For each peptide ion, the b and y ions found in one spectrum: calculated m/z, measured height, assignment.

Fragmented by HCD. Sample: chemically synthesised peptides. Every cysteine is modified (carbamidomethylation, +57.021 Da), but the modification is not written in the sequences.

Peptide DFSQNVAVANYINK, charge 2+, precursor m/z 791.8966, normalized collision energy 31
147.113   13 "y1"
261.156   31 "y2"
263.103   27 "b2"
350.135   6 "b3"
374.240   17 "y3"
537.303   14 "y4"
592.236   11 "b5"
651.346   17 "y5"
691.305   17 "b6"
722.383   44 "y6"
821.452   34 "y7"
892.489   100 "y8"
991.557   21 "y9"
1105.600   29 "y10"
1209.553   3 "b11"
1233.659   4 "y11"
1320.691   7 "y12"

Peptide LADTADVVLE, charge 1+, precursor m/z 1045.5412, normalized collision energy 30
185.128   9 "b2"
261.145   11 "y2"
300.155   25 "b3"
360.213   9 "y3"
401.203   25 "b4"
472.240   24 "b5"
587.267   91 "b6"
686.336   100 "b7"
785.404   33 "b8"

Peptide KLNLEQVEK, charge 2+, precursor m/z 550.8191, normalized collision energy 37
147.113   73 "y1"
242.186   20 "b2"
276.155   50 "y2"
299.682   3 "b5 2+"
356.229   10 "b3"
363.711   3 "b6 2+"
375.224   43 "y3"
469.313   17 "b4"
503.282   40 "y4"
598.356   30 "b5"
632.325   43 "y5"
726.414   37 "b6"
745.409   33 "y6"
825.483   20 "b7"
859.452   100 "y7"
954.525   10 "b8"
972.536   60 "y8"

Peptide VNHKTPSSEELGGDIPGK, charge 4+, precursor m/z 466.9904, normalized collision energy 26
147.113   6 "y1"
151.097   6 "y3 2+"
204.134   11 "y2"
207.639   1 "y4 2+"
214.119   3 "b2"
293.663   3 "y6 2+"
301.187   100 "y3"
322.174   6 "y7 2+"
351.178   4 "b3"
378.716   2 "y8 2+"
414.271   14 "y4"
426.222   3 "b8 2+"
427.214   2 "b12 3+"
443.237   1 "y9 2+"
479.272   2 "b4"
490.743   16 "b9 2+"
529.298   11 "y5"
555.265   94 "b10 2+"
580.320   5 "b5"
586.320   17 "y6"
589.295   2 "y17 3+"
611.807   15 "b11 2+"
640.318   5 "b12 2+"
643.341   46 "y7"
668.828   4 "b13 2+"
726.342   32 "b14 2+"
756.425   2 "y8"
980.480   1 "b9"
1109.522   2 "b10"

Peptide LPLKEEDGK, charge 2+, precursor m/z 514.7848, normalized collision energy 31
147.113   5 "y1"
204.134   35 "y2"
211.144   15 "b2"
319.161   4 "y3"
324.228   4 "b3"
409.716   4 "y7 2+"
448.204   4 "y4"
458.243   100 "y8 2+"
577.246   13 "y5"
705.341   29 "y6"
818.425   29 "y7"
825.435   16 "b7"
915.478   22 "y8"

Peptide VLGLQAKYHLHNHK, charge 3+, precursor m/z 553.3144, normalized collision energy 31
147.113   7 "y1"
213.160   19 "b2"
270.181   8 "b3"
284.172   5 "y2"
324.682   1 "y5 2+"
398.215   4 "y3"
474.744   10 "y7 2+"
535.274   8 "y4"
538.791   3 "y8 2+"
574.310   8 "y9 2+"
638.339   12 "y10 2+"
648.358   5 "y5"
687.886   1 "b12 2+"
694.881   6 "y11 2+"
723.392   100 "y12 2+"
756.415   2 "b13 2+"
779.934   26 "y13 2+"
785.417   7 "y6"
948.480   7 "y7"
1076.575   2 "y8"
1147.612   3 "y9"

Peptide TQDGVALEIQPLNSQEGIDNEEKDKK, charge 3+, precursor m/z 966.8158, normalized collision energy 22
230.114   42 "b2"
345.140   17 "b3"
501.230   25 "b5"
572.267   17 "b6"
685.352   8 "b7"
814.394   8 "b8"
890.458   8 "y7"
922.455   50 "y16 2+"
927.478   8 "b9"
986.485   25 "y17 2+"
1043.027   33 "y18 2+"
1107.548   50 "y19 2+"
1164.090   50 "y20 2+"
1199.608   100 "y21 2+"
1277.653   17 "y23 2+"
1335.167   50 "y24 2+"

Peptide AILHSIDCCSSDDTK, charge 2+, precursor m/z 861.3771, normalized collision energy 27
147.113   10 "y1"
185.128   24 "b2"
248.160   61 "y2"
298.213   3 "b3"
363.187   16 "y3"
435.271   37 "b4"
522.303   23 "b5"
565.246   6 "y5"
635.388   8 "b6"
652.278   8 "y6"
712.774   100 "y12 2+"
750.414   21 "b7"
769.317   75 "y13 2+"
788.324   3 "b14 2+"
812.309   5 "y7"
825.859   7 "y14 2+"
910.445   6 "b8"
972.340   28 "y8"
1070.476   4 "b9"
1087.367   34 "y9"
1200.451   34 "y10"
1287.483   79 "y11"
1359.567   11 "b12"
1424.542   26 "y12"
1474.594   29 "b13"
1575.641   6 "b14"

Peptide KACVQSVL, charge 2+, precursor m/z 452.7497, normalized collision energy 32
132.102   99 "y1"
200.139   4 "b2"
231.170   19 "y2"
294.152   20 "b5 2+"
337.668   11 "b6 2+"
360.170   19 "b3"
459.238   52 "b4"
587.297   43 "b5"
674.329   100 "b6"
773.397   30 "b7"